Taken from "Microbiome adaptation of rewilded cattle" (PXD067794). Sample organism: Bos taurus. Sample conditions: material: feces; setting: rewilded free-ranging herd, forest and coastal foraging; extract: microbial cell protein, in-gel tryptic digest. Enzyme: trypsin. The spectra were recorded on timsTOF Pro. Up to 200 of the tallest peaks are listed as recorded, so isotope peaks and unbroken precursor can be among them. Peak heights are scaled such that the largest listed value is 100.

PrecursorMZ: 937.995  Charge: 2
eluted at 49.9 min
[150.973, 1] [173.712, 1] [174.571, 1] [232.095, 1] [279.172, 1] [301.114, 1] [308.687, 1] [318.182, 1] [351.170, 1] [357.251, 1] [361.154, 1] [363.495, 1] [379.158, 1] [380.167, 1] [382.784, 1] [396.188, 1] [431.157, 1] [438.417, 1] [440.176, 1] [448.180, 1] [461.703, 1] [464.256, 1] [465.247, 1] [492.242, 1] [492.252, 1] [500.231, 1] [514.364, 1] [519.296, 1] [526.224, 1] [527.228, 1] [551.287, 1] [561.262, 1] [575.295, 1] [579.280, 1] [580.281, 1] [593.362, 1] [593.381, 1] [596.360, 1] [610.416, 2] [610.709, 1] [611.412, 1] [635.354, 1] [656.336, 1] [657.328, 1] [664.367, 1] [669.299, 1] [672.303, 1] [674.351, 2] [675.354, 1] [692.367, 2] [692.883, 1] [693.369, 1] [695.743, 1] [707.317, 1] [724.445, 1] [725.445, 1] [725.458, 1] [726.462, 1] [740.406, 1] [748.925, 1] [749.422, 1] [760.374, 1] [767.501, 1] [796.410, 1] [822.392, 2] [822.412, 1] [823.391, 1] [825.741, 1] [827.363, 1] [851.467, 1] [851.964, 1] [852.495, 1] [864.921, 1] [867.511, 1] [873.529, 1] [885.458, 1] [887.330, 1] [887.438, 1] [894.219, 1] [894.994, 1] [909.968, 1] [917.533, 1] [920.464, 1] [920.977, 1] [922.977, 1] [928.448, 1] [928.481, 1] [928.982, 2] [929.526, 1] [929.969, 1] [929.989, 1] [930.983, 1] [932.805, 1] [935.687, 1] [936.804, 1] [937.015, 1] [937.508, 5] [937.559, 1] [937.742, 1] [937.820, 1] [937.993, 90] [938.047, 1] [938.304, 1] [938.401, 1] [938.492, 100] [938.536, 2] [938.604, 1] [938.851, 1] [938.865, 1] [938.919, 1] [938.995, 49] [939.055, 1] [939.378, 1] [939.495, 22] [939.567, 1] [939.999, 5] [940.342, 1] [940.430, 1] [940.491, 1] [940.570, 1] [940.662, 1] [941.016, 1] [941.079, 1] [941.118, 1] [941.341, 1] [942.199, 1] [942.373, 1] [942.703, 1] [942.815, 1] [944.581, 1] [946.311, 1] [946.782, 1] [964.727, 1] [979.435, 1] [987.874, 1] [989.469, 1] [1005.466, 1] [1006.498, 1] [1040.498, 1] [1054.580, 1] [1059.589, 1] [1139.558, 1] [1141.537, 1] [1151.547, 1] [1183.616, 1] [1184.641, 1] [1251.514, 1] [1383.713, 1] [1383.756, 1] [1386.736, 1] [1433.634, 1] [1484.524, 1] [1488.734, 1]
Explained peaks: y3 = 357.251, y5 = 610.416, y6 = 724.445, y7 = 852.495, y8 = 1054.580, y9 = 1183.616, y11 = 1383.756, y12^2+ = 748.925, b3 = 232.095, b4 = 379.158, b5 = 492.242, b6 = 579.280, b7 = 692.367, b10 = 1151.547, y5-NH3 = 593.381, y12-NH3^2+ = 740.406, y15-H2O^2+ = 885.458, b4-H2O = 361.154, b6-H2O = 561.262, b7-H2O = 674.351, b9-H2O = 1005.466, a4 = 351.170, a5 = 464.256, a6 = 551.287, a7 = 664.367, p-H2O^2+ = 928.982, p^2+ = 937.993, int(GFL) = 318.182, b7-H2O M+1 = 675.354, b7 M+1 = 693.369
Proposed sequence: SSGFLSIEW[Oxidation]QNPRPLK
How sure: doubtful
Observed mass: 1873.975 Da